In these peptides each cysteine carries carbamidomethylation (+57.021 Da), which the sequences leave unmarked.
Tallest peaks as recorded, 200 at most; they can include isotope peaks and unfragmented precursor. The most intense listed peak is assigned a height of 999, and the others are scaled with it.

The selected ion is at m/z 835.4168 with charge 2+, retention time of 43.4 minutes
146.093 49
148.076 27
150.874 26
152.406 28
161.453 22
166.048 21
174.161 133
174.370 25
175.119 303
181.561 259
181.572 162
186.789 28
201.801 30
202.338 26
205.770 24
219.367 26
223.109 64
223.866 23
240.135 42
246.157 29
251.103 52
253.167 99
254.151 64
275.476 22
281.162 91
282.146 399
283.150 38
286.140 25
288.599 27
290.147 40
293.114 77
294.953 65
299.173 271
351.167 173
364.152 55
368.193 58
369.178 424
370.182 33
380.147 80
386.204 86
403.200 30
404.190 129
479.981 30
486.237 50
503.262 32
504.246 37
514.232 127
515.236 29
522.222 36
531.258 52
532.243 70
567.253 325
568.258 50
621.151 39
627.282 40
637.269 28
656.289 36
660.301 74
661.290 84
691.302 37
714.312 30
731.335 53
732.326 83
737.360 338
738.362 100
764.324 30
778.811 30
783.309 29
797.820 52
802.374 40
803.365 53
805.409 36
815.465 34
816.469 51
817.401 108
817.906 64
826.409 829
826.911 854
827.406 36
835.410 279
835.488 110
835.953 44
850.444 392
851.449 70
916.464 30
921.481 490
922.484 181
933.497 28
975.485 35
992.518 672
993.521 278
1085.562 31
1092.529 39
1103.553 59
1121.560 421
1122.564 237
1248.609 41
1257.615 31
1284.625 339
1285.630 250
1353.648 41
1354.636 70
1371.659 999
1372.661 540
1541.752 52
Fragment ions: 175.119 -> y1, 223.109 -> internal SY-CO, 251.103 -> internal SY, 281.162 -> b2-H2O, 282.146 -> b2-NH3, 283.150 -> b2-NH3 13C, 290.147 -> y2, 293.114 -> internal YE, 299.173 -> b2, 364.152 -> internal YEA, 368.193 -> b3-H2O, 369.178 -> b3-NH3, 370.182 -> b3-NH3 13C, 380.147 -> internal SYE, 386.204 -> b3, 404.190 -> y3, 531.258 -> b4-H2O, 532.243 -> b4-NH3, 567.253 -> y4, 568.258 -> y4 13C, 660.301 -> b5-H2O, 661.290 -> b5-NH3, 731.335 -> b6-H2O, 732.326 -> b6-NH3, 737.360 -> y5, 738.362 -> y5 13C, 802.374 -> b7-H2O, 803.365 -> b7-NH3, 826.409 -> precursor-H2O^2, 826.911 -> precursor-H2O^2 13C, 827.406 -> precursor-H2O^2 13C2, 835.410 -> precursor^2, 850.444 -> y6, 851.449 -> y6 13C, 921.481 -> y7, 922.484 -> y7 13C, 975.485 -> y8-NH3, 992.518 -> y8, 993.521 -> y8 13C, 1085.562 -> b9-H2O, 1103.553 -> y9-H2O, 1121.560 -> y9, 1122.564 -> y9 13C, 1284.625 -> y10, 1285.630 -> y10 13C, 1353.648 -> y11-H2O, 1354.636 -> y11-NH3, 1371.659 -> y11, 1372.661 -> y11 13C, 1541.752 -> y12
Call: QK[Acetyl]SYEAALK[Acetyl]YNDR
Estimated confidence: high, 90%
Alternatives: n/a
Modified residues: acetylation on K2 and acetylation on K9 | Calculated monoisotopic mass: 1668.8107 Da | Share of listed intensity explained: 79% | Bonds covered: 12 of 12 | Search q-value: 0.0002 | Organism: Saccharomyces cerevisiae | Neutral mass: 1668.819 Da | Order not fixed by the main ion series: none

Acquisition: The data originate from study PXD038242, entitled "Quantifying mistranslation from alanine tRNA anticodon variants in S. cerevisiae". The sample analysed here came from Saccharomyces cerevisiae. Recorded for this sample: material: cells; medium: medium lacking leucine and uracil. For digestion, trypsin was used. Instrument: Orbitrap Eclipse; fragmentation: HCD.